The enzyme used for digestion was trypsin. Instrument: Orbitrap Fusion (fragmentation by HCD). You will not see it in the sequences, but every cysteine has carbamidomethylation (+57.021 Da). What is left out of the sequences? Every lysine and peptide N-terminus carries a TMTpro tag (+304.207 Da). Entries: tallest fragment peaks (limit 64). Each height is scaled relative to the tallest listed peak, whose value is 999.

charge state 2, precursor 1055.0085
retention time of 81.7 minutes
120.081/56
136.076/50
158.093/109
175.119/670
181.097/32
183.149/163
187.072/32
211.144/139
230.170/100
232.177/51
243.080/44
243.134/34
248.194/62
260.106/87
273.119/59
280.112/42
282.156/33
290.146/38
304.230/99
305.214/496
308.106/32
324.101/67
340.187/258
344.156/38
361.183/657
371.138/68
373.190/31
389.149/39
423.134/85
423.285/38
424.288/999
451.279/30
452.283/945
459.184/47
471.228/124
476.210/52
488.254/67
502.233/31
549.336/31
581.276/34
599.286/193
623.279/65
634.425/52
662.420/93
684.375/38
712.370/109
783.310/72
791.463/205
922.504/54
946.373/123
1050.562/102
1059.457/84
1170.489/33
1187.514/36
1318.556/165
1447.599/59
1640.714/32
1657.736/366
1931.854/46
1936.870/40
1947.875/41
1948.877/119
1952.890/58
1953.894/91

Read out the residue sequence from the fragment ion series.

Neutral mass 2108.002 Da (precursor m/z 1055.0085, 2+).

y ladder (C-terminus first), start = water + proton (19.018):
y1 175.119: +156.101 = R
y2 290.146: +115.027 = D
y3 361.183: +71.037 = A
y4 476.210: +115.027 = D
y5 623.279: +147.069 = F
y6 783.310: +160.031 = C(+57.02)
y7 946.373: +163.063 = Y
y8 1059.457: +113.084 = L/I
y9 1187.514: +128.057 = Q
y10 1318.556: +131.042 = M
y11 1447.599: +129.043 = E
y13 1657.736: +210.137 = a gap that may be L/I + P (this step gives no order)
Interval from the last y ion to the full peptide (MH+): 451.27 = F with the terminal +304.21

b ladder as read from the N-terminus, with a proton (1.007) as the base:
b1 452.283: +451.276 = F with the terminal +304.21
b2 549.336: +97.053 = P
b3 662.420: +113.084 = L/I
b4 791.463: +129.043 = E
b5 922.504: +131.041 = M
b6 1050.562: +128.058 = Q

This spectrum was matched to FPLEMQIYCFDADR, which has a computed mass of 2108.003 Da. These steps cannot tell L from I.

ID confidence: 99%
Fragment ions: a1 (424.288), b1 (452.283), y1 (175.119), y3 (361.183), cleaved tag (305.214), y13 (1657.736), internal-PLE (340.187), b4 (791.463), internal-PLEMQ (599.286), y10 (1318.556), internal-PL-28 (183.149), internal-PL (211.144), internal-PLEM (471.228), y7 (946.373), internal-PLEMQI (712.370), y1-17 (158.093), b6 (1050.562), b3 (662.420), internal-MQ (260.106), internal-CFD (423.134), y8 (1059.457), y6 (783.310), internal-EMQ-18 (371.138), internal-YC (324.101), y5 (623.279), y2-17 (273.119), y11 (1447.599), F immonium (120.081), b5 (922.504), a3 (634.425), y4 (476.210), Y immonium (136.076), y4-17 (459.184), internal-CF-28 (280.112), internal-EMQ (389.149), y3-17 (344.156), y2 (290.146), y9 (1187.514), internal-LE (243.134), y9-17 (1170.489), y13-17 (1640.714), internal-DA (187.072), internal-CF (308.106), internal-LEMQ (502.233), internal-MQI (373.190), b2 (549.336)